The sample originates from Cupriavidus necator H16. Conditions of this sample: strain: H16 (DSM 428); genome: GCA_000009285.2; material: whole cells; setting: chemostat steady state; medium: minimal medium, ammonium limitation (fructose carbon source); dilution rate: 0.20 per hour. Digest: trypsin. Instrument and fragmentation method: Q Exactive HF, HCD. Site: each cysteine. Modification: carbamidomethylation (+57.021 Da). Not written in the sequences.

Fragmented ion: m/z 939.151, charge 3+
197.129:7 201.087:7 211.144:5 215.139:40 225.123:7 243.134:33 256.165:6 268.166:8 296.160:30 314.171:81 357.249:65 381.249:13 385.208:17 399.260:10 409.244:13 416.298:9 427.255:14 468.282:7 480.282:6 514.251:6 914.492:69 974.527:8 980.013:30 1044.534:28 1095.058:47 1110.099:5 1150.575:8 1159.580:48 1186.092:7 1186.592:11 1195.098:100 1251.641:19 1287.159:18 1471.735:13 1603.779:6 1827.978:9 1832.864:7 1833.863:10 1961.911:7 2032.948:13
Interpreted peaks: 357.249 (y3 +PLK) | 974.527 (y9) | 1827.978 (y17) | 914.492 (y17++) | 980.013 (y18++ +M) | 1044.534 (y19++ +E) | 1095.058 (y20++ +T) | 1159.580 (y21++ +E) | 1195.098 (y22++ +A) | 1251.641 (y23++ +I) | 1287.159 (y24++ +A) | 243.134 (b2 +EI) | 314.171 (b3 +A) | 427.255 (b4 +I) | 468.282 (y4-NH3) | 1150.575 (y21-H2O++) | 1186.092 (y22-H2O++) | 1186.592 (y22-NH3++) | 225.123 (b2-H2O) | 296.160 (b3-H2O) | 409.244 (b4-H2O) | 480.282 (b5-H2O) | 215.139 (a2) | 399.260 (a4) | 201.087 (int AE) | 211.144 (int PL) | 256.165 (int AIA) | 268.166 (int PGL) | 385.208 (int AIAE)
Call: EIAIAETEMPGLMAIRDEFAAAQPLK, good, 90%
Intensity explained: 89%; Bonds covered: 10 of 25; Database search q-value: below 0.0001; Source protein: Adenosylhomocysteinase (ahcY, Q0KF25); Position in protein: 25-50; Protein's organism: Cupriavidus necator; Precursor neutral mass: 2814.431 Da; Order taken from the database: E1-I2, P10-D17, E18-Q23, P24-K26